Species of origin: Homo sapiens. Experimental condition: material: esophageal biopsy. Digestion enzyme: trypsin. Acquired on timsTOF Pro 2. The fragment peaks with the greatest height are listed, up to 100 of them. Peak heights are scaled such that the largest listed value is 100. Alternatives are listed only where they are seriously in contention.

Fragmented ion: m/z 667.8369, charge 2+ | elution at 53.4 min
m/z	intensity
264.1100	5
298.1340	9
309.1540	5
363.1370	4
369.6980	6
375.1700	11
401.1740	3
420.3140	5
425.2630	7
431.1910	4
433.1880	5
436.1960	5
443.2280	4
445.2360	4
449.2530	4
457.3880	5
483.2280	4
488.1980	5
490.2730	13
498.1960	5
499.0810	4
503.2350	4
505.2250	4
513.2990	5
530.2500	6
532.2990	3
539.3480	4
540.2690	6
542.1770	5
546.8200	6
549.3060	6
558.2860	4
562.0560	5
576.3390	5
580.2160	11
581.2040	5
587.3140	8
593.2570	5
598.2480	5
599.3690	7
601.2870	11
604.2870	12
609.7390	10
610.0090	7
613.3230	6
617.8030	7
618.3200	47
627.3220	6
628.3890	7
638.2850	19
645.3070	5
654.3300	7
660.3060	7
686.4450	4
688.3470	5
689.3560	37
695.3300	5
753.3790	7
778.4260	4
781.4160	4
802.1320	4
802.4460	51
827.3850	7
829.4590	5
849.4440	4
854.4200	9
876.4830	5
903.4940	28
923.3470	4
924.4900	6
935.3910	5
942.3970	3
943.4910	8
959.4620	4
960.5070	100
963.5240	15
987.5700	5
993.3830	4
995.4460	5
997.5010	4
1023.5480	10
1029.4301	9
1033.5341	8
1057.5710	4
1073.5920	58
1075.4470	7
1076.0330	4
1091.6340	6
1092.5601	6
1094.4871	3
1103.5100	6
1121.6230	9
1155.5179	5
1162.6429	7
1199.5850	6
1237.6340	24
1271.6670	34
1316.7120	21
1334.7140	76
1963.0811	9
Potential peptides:
#1 NM(ox)LGTLAGAN(deam)SLR	90%
Modifications: oxidation on M2 and deamidation on N10 | Calculated mass: 1333.6660 Da | Intensity explained: 35% | Bonds covered: 6 of 12 | Neutral mass: 1333.659 Da | Residues the ladder does not order: N1-M2, G8-R13
Fragment annotation:
mz,ion
375.17,b3
601.29,y6-NH3
618.32,y6
689.36,y7
781.42,b9-CH4SO
802.45,y8
903.49,y9
943.49,y10-NH3
960.51,y10
1073.59,y11